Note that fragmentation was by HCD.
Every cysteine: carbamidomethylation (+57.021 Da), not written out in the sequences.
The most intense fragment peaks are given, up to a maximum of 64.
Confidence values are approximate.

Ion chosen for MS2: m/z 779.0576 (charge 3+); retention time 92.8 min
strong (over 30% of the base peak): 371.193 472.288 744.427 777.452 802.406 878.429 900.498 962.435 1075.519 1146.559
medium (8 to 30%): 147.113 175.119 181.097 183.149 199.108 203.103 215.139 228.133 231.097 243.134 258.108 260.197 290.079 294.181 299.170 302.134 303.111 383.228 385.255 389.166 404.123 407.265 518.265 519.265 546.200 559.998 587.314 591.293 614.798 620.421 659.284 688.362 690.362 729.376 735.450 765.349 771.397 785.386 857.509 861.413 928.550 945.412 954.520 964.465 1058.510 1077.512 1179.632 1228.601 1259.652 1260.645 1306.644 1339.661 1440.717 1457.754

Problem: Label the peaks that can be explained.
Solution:
175.12 y1 +R
385.26 y3 +PL
472.29 y4 +S
587.31 y5 +D
688.36 y6 +T
802.41 y7 +N
962.44 y8 +C
1075.52 y9 +L
1146.56 y10 +A
1259.65 y11 +I
1457.75 y13 +PT
729.38 y13^2
231.10 b2 +TE
302.13 b3 +A
389.17 b4 +S
878.43 b8
1260.65 b12
228.13 y4-NH3^2
785.39 y7-NH3
945.41 y8-NH3
1440.72 y13-NH3
1058.51 b10-H2O
203.10 a2
181.10 int. PT-H2O
199.11 int. PT
215.14 int. TI
383.23 int. PTIA

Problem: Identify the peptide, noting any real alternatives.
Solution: TEASYVNLPTIALCNTDSPLR, 0.99

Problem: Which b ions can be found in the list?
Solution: b2, b3, b4, b8 and b12.

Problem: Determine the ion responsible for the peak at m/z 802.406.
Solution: m/z 802.406 is labelled y7, which refers to the last 7 residues (NTDSPLR), charge 1+.

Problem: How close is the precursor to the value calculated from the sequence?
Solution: Computed m/z 779.0581, giving -0.7 ppm error.